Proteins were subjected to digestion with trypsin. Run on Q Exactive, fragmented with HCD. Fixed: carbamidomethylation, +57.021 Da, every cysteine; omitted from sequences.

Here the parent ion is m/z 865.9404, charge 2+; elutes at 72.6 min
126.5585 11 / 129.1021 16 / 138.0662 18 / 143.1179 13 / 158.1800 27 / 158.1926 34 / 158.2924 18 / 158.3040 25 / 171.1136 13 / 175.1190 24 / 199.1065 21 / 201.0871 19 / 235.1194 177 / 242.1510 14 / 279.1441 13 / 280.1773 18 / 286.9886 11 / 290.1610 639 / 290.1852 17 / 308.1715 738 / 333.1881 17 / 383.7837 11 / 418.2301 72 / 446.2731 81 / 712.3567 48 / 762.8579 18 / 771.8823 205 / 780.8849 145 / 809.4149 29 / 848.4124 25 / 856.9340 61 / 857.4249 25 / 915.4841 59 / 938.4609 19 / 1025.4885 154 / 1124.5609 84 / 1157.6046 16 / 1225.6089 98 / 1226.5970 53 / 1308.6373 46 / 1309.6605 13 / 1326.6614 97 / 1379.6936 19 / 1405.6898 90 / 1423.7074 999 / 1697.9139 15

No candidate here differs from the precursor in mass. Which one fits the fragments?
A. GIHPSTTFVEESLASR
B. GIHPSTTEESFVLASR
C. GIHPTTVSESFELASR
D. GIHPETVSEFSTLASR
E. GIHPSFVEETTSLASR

Answer C: GIHPTTVSESFELASR. How many b and y ions match? 9 for A, 9 for B, 14 for C, 9 for D and 9 for E.

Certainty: 0.99
Ion assignments:
175.1190 → y1
333.1881 → y3
446.2731 → y4
809.4149 → y7
938.4609 → y8
1025.4885 → y9
1124.5609 → y10
1225.6089 → y11
1326.6614 → y12
1423.7074 → y13
712.3567 → y13++
780.8849 → y14++
171.1136 → b2
308.1715 → b3
1308.6373 → y12-H2O
1405.6898 → y13-H2O
771.8823 → y14-H2O++
290.1610 → b3-H2O
143.1179 → a2
280.1773 → a3
856.9340 → p-H2O++
857.4249 → p-NH3++
199.1065 → int. PT
235.1194 → int. HP